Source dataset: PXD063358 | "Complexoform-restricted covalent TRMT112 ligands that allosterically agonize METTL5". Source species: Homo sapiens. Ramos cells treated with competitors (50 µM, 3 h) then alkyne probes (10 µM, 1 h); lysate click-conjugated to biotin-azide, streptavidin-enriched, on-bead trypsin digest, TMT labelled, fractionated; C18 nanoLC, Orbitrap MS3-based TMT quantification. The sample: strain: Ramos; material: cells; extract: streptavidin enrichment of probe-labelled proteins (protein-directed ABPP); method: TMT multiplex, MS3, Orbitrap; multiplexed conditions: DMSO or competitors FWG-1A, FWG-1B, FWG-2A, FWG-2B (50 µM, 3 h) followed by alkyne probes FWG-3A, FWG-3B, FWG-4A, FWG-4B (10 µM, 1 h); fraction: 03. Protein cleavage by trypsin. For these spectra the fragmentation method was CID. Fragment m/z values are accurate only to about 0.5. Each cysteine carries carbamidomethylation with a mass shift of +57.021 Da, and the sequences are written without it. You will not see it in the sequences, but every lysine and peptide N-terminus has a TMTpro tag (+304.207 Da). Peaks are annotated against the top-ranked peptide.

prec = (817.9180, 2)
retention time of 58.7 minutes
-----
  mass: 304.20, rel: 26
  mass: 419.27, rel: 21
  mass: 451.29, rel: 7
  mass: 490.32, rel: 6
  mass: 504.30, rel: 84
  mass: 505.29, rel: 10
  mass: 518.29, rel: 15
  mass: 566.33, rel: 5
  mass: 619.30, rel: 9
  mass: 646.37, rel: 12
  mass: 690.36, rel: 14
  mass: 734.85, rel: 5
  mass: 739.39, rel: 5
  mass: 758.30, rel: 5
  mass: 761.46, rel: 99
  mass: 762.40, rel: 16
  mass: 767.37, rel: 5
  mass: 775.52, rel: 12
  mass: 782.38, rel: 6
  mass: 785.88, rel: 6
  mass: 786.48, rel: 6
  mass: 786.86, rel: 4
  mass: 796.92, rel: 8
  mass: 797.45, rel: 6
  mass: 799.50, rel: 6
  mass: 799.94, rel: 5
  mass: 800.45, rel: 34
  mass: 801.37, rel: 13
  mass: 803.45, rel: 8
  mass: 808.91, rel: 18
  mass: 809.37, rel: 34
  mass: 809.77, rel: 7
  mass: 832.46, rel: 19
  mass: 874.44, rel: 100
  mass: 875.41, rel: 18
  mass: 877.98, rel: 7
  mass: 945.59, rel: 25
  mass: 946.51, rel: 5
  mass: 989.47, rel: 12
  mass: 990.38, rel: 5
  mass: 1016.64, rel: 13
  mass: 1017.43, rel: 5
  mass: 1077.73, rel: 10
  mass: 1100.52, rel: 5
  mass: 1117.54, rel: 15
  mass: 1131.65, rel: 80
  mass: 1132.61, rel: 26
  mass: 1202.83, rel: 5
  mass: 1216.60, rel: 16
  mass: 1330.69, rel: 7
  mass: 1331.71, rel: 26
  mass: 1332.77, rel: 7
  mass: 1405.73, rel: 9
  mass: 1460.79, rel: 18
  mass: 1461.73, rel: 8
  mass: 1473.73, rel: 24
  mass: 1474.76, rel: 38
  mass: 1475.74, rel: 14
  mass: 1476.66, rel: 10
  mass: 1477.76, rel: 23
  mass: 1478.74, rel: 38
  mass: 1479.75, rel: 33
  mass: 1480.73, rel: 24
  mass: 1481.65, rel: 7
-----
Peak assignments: y2 +Q[Deamidated]R = 304.20, y4 +AE = 504.30, y5 +D = 619.30, y6 +A = 690.36, y7 +I = 803.45, y8 +A = 874.44, y9 +D = 989.47, y10 +Q = 1117.54, y11 +V = 1216.60, b1 +N = 419.27, b2 +V = 518.29, b3 +Q = 646.37, b4 +D = 761.46, b5 +A = 832.46, b6 +I = 945.59, b7 +A = 1016.64, b8 +D = 1131.65, b9 +A = 1202.83, b10 +E = 1331.71, b11 +Q[Deamidated] = 1460.79, y7-NH3 = 786.48, y10-NH3 = 1100.52, a2 = 490.32, precursor-H2O(2+) = 809.37, y4 13C = 505.29, b4 13C = 762.40, y8 13C = 875.41, b6 13C = 946.51, y9 13C = 990.38, b8 13C = 1132.61, b10 13C = 1332.77, b11 13C = 1461.73
Peptide candidates:
#1 NVQDAIADAEQ[Deamidated]R (prob. 0.99)
PTMs: deamidation on Q11 | Calculated mass: 1633.8232 Da | Precursor error: -1.1 ppm | Share of listed intensity explained: 65%